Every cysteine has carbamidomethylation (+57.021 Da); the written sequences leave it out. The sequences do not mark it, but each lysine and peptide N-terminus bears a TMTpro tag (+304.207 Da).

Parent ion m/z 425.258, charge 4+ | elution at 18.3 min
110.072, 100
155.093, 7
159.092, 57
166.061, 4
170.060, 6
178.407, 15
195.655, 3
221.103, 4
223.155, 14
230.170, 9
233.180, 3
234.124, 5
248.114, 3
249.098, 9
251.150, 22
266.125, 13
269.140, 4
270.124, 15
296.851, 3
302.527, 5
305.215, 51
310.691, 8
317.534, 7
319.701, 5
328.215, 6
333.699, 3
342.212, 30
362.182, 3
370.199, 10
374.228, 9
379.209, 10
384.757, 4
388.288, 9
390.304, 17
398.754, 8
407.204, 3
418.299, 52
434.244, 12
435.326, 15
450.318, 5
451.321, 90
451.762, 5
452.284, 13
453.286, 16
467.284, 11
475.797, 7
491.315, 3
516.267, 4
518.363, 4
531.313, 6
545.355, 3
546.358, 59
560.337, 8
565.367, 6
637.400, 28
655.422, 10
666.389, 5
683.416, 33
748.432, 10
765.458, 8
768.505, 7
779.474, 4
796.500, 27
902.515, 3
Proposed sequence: LQHLHQWK 99%
Elemental formula: C67[13C]14H126N18[15N]4O17
Theoretical neutral mass: 1697.0022 Da
Share of listed intensity explained: 75%
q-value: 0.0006
From protein: Tryptophan--tRNA ligase, mitochondrial (WARS2, Q9UGM6)
Residues: 136-143
Precursor neutral mass: 1697.003 Da
Peak identities:
110.072, 100 = immonium H
155.093, 7 = n/a
159.092, 57 = immonium W
166.061, 4 = n/a
170.060, 6 = n/a
178.407, 15 = n/a
195.655, 3 = n/a
221.103, 4 = n/a
223.155, 14 = internal HL-CO
230.170, 9 = n/a
233.180, 3 = n/a
234.124, 5 = n/a
248.114, 3 = n/a
249.098, 9 = n/a
251.150, 22 = internal HL
266.125, 13 = internal QH
269.140, 4 = n/a
270.124, 15 = n/a
296.851, 3 = n/a
302.527, 5 = n/a
305.215, 51 = whole tag
310.691, 8 = y2-NH3^2
317.534, 7 = n/a
319.701, 5 = n/a
328.215, 6 = n/a
333.699, 3 = b3-NH3^2
342.212, 30 = b3^2
362.182, 3 = n/a
370.199, 10 = n/a
374.228, 9 = n/a
379.209, 10 = internal QHL
384.757, 4 = n/a
388.288, 9 = n/a
390.304, 17 = a1
398.754, 8 = b4^2
407.204, 3 = n/a
418.299, 52 = b1
434.244, 12 = n/a
435.326, 15 = n/a
450.318, 5 = n/a
451.321, 90 = y1
451.762, 5 = y4^2
452.284, 13 = n/a
453.286, 16 = n/a
467.284, 11 = b5^2
475.797, 7 = n/a
491.315, 3 = n/a
516.267, 4 = internal QHLH
518.363, 4 = a2
531.313, 6 = b6^2
545.355, 3 = n/a
546.358, 59 = b2
560.337, 8 = n/a
565.367, 6 = n/a
637.400, 28 = y2
655.422, 10 = a3
666.389, 5 = b3-NH3
683.416, 33 = b3
748.432, 10 = y3-NH3
765.458, 8 = y3
768.505, 7 = a4
779.474, 4 = b4-NH3
796.500, 27 = b4
902.515, 3 = y4

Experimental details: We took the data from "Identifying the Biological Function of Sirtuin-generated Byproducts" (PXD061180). Sample from Homo sapiens. Conditions of this sample: strain: HCT116; material: cell lysate; extract: soluble fraction after 48-58 °C heat gradient; multiplexed treatments: water control, O-acetyl-ADP-ribose, ADP-ribose, nicotinamide, NAD, AMP (1 mM each). Proteolysis: trypsin. MS/MS on Orbitrap Fusion Lumos, fragmentation by HCD.